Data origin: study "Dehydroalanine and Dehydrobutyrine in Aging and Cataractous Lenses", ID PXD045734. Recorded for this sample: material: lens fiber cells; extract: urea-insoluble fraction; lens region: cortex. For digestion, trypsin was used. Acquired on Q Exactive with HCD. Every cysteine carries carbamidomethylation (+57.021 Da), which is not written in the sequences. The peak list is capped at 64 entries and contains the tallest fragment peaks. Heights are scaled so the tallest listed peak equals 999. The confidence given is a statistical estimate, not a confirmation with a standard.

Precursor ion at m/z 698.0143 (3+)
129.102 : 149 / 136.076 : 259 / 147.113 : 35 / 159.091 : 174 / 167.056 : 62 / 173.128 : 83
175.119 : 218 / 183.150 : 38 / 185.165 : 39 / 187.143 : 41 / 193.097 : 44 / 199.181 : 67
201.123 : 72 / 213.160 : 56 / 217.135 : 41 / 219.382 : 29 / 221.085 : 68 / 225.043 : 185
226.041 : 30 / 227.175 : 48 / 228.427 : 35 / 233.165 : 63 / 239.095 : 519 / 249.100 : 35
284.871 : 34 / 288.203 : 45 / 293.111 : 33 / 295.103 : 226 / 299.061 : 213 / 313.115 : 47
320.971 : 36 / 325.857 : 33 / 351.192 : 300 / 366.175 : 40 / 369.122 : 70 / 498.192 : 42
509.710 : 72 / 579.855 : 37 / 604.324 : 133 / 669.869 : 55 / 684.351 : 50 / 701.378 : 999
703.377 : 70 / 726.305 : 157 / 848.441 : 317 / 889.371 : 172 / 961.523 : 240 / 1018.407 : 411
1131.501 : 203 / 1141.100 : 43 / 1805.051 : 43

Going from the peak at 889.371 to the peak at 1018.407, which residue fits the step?
The observed gap, 129.036, agrees with the residue mass of glutamate (E), 129.043.

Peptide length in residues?
Residue count: 18.

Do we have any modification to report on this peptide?
Yep: deamidation on Q5.

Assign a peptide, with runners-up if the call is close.
GSSHQ[Deamidated]VEYEILFPGCVLR
Est. probability: 90%

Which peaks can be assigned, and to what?
136.076 → Imm-Y
175.119 → y1+
185.165 → internal VL-CO
199.181 → internal IL-CO
213.160 → internal VL
227.175 → internal IL
288.203 → y2+
293.111 → internal EY
351.192 → y6++
366.175 → internal HQ[Deamidated]V
498.192 → b5+
509.710 → b9++
604.324 → y5+
684.351 → y6-NH3+
701.378 → y6+
726.305 → b7+
848.441 → y7+
889.371 → b8+
961.523 → y8+
1018.407 → b9+
1131.501 → b10+